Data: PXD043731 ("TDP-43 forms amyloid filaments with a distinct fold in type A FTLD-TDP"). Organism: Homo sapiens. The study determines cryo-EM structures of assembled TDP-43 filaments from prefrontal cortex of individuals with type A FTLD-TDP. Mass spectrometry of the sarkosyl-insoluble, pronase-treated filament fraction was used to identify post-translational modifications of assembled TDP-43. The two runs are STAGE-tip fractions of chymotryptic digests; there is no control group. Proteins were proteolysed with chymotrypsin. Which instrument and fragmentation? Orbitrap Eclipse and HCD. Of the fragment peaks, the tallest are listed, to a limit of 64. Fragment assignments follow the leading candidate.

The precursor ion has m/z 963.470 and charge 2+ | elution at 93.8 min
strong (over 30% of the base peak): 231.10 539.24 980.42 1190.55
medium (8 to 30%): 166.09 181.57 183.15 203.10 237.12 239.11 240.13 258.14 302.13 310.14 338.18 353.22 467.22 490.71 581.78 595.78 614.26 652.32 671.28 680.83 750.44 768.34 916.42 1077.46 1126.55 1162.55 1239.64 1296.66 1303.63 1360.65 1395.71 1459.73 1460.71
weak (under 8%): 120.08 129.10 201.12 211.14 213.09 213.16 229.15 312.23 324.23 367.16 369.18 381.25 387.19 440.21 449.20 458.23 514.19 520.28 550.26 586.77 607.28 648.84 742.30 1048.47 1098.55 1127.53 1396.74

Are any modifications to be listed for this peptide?
Yes, modified as follows: oxidation on M5.

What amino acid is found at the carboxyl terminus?
It is phenylalanine (F).

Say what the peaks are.
120.08 [F immonium]; 166.09 [y1+]; 183.15 [internal-PI-CO]; 201.12 [internal-VT]; 203.10 [internal-TE-CO]; 211.14 [internal-PI]; 213.09 [internal-PD]; 231.10 [internal-TE]; 237.12 [y2+]; 239.11 [b2+]; 240.13 [internal-GVT-H2O]; 258.14 [internal-GVT]; 302.13 [internal-TEA]; 310.14 [internal-PPD]; 324.23 [internal-PIL]; 338.18 [b3+]; 367.16 [internal-GPPD]; 381.25 [internal-PILG]; 387.19 [internal-GVTE]; 449.20 [y4-H2O+]; 467.22 [b4+]; 490.71 [b9++]; 520.28 [internal-PPDPI]; 539.24 [b10++]; 550.26 [b5-CH4SO+]; 586.77 [b11-H2O++]; 595.78 [b11++]; 607.28 [b6-CH4SO+]; 614.26 [b5+]; 652.32 [b12++]; 671.28 [b6+]; 680.83 [b13++]; 768.34 [b7+]; 916.42 [b9-CH4SO+]; 980.42 [b9+]; 1077.46 [b10+]; 1126.55 [b11-CH4SO+]; 1162.55 [a11+]; 1190.55 [b11+]; 1239.64 [b12-CH4SO+]; 1296.66 [b13-CH4SO+]; 1303.63 [b12+]; 1360.65 [b13+]; 1395.71 [y14-CH4SO+]; 1459.73 [b14+]

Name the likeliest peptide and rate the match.
* THVEM(+15.99)GPPDPILGVTEAF (prob. 0.99)

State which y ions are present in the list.
y1 and y2.

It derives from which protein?
Aspartate aminotransferase, mitochondrial (GOT2, P00505), residues 34 to 51.

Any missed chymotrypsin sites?
The chain stayed uncut after L12, which makes 1.

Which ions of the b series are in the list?
b2, b3, b4, b5, b6, b7, b9, b10, b11, b12, b13 and b14.